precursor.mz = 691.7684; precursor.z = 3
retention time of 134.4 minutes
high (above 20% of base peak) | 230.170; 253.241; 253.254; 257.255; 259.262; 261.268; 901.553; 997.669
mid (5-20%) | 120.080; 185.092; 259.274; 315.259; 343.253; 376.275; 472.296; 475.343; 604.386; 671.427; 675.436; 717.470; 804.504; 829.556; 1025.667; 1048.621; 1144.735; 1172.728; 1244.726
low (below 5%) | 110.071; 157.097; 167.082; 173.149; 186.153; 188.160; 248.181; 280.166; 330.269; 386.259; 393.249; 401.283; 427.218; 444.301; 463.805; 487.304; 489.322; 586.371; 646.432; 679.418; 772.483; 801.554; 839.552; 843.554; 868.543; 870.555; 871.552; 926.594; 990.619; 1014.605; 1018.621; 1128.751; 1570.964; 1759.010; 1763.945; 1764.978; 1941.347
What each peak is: 120.080 imm(F), 230.170 tag ion, 315.259 a1, 343.253 b1, 376.275 y1, 427.218 internal PSIE, 444.301 a2, 463.805 b4 2+, 472.296 b2, 475.343 y2, 586.371 y3-H2O, 604.386 y3, 717.470 y4, 801.554 a3, 804.504 y5, 829.556 b3, 901.553 y6, 1025.667 b5, 1048.621 y7
Hits:
- (tmt)-LEK(tmt)PVFPSIEVK(tmt) | almost certain
Mods: a TMT 6/10/11-plex tag on the N-terminus, a TMT 6/10/11-plex tag on K3 and a TMT 6/10/11-plex tag on K12 | Molecular formula: C90[13C]12H168N17[15N]3O24 | Calculated monoisotopic mass: 2072.2854 Da | Share of listed intensity explained: 33% | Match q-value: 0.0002 | Source protein: Poly [ADP-ribose] polymerase (MGAL_10B032600, A0A8B6CYA7) | Protein positions: 1434-1445 | Organism: Mytilus galloprovincialis | Precursor neutral mass: 2072.283 Da

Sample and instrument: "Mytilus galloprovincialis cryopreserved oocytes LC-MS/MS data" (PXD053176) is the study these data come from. Organism of origin: Mytilus galloprovincialis. Experimental condition: material: oocytes; multiplexed conditions: seawater control, DMSO 1.5 M, ethylene glycol 1.5 M, each cryoprotectant with flash freezing or monitored slow freezing; fraction: 7. Peptides were generated by digestion with trypsin. Instrument | LTQ Orbitrap Elite.